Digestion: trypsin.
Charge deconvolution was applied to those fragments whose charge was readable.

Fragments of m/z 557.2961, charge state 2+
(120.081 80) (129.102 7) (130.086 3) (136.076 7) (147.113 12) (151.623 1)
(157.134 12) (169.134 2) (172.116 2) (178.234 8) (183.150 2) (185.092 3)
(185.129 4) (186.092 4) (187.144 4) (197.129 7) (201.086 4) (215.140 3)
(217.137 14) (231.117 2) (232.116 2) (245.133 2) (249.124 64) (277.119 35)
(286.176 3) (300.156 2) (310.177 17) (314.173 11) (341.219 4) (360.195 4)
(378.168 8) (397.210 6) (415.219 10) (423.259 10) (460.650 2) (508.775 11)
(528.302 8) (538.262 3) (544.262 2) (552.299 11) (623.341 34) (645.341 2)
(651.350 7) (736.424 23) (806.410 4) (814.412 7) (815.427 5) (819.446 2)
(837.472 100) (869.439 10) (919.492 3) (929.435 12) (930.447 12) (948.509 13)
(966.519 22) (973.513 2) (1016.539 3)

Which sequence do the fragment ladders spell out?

Since the precursor at m/z 557.2961 has charge 2+, its neutral mass is 1112.578 Da.

From the C-terminus, the y series, with water plus one proton (19.018) as its origin:
y1 147.113: +128.095 = K
y2 310.177: +163.064 = Y
y3 423.259: +113.082 = L/I
y4 552.299: +129.040 = E
y5 623.341: +71.042 = A
y6 736.424: +113.083 = L/I
y7 837.472: +101.048 = T
y8 966.519: +129.047 = E
Beyond the last y ion, up to the whole peptide (MH+): 147.07 = F

The b ions, taken from the N-terminus, build up from a proton (1.007):
b2 277.119: +276.112 = a gap, perhaps E + F
b3 378.168: +101.049 = T

FETLAELYK, calculated mass 1112.575 Da, is the peptide that was matched. The steps do not tell L from I, so the letters chosen there are not shown by the ladders.

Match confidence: firm
Interpreted peaks: 120.08 is Imm-F, 129.10 is y1-H2O+, 130.09 is y1-NH3+, 136.08 is Imm-Y, 147.11 is y1+, 157.13 is int LA-CO, 185.13 is int LA, 187.14 is int TL-CO, 197.13 is int TL-H2O, 201.09 is int AE, 215.14 is int TL, 249.12 is a2+, 277.12 is b2+, 286.18 is int TLA, 310.18 is y2+, 314.17 is int LAE, 378.17 is b3+, 415.22 is int ETLA, 423.26 is y3+, 552.30 is y4+, 623.34 is y5+, 736.42 is y6+, 837.47 is y7+, 948.51 is y8-H2O+, 966.52 is y8+